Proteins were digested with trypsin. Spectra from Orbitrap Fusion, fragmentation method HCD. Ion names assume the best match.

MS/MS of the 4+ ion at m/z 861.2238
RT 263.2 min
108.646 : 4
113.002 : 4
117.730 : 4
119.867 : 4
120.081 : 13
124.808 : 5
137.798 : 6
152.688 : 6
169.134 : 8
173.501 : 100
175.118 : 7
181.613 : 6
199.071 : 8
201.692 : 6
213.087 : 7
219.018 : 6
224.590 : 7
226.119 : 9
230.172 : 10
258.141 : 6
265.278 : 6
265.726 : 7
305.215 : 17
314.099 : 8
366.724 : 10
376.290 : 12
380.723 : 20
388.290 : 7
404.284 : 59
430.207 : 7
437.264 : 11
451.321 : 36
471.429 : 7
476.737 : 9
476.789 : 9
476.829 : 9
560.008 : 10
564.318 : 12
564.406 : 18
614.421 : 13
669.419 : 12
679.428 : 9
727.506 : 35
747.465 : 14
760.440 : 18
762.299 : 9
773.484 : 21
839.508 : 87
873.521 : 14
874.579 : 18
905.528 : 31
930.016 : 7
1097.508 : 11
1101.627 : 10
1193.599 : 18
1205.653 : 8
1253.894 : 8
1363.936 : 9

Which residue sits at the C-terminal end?
Lysine (K).

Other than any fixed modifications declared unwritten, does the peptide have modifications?
Yes, the following: a TMTpro tag on the N-terminus, a TMTpro tag on K18 and a TMTpro tag on K23.

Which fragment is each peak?
451.321 y1 +K(tmtpro)
564.406 y2 +L
679.428 y3 +D
905.528 y5 +PE
669.419 y6^2 +K(tmtpro)
747.465 y8^2 +GV
839.508 y10^2 +PS
560.008 y10^3
404.284 b1 +(tmtpro)-V
614.421 b3 +PL
727.506 b4 +L
874.579 b5 +F
376.290 a1
773.484 int PSGVK(tmtpro)
120.081 F immonium
305.215 whole tag

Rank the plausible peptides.
(tmtpro)-VPLLFSDEEDSEVPSGVK(tmtpro)PEDLK(tmtpro)
Reliability: secure
Another precursor seems to contribute: (tmtpro)-VC(cam)PVLIDLTAPDSNDDVK(tmtpro), charge 3, m/z 860.47; its peaks: b2 564.318, b4 760.440, b5 873.521, b7 1101.627, y8 1193.599